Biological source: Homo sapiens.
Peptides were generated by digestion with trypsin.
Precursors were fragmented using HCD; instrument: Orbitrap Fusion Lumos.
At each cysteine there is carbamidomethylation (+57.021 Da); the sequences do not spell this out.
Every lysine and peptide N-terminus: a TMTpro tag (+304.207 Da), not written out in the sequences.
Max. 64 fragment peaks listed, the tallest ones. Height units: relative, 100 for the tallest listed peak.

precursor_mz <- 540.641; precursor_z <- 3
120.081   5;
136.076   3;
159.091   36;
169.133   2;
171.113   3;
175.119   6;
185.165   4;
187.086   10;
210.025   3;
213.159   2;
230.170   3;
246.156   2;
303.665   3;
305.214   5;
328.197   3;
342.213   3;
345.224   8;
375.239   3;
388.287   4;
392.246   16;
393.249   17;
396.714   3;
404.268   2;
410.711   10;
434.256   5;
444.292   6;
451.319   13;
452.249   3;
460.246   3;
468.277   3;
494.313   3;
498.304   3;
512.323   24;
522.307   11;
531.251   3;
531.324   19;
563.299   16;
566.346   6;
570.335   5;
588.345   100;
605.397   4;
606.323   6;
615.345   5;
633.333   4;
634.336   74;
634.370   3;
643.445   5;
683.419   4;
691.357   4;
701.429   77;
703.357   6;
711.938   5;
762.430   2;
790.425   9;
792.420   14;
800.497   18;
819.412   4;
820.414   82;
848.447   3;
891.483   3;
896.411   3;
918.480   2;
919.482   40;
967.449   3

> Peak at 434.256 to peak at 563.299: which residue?
Gap of 129.043 observed, consistent with residue mass 129.043 for glutamate (E).

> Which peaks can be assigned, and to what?
175.119 (y1), 246.156 (y2), 345.224 (y3), 444.292 (y4), 531.324 (y5), 588.345 (y6), 701.429 (y7), 800.497 (y8), 434.256 (b1), 563.299 (b2), 634.336 (b3), 820.414 (b4), 919.482 (b5), 328.197 (y3-NH3), 570.335 (y6-H2O), 683.419 (y7-H2O), 342.213 (y7-H2O 2+), 792.420 (a4), 891.483 (a5), 171.113 (int. IG), 185.165 (int. VI-CO), 213.159 (int. VI), 159.091 (immonium W), 305.214 (cleaved tag)

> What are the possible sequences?
EEAWVIGSVVAR
Match confidence: almost certain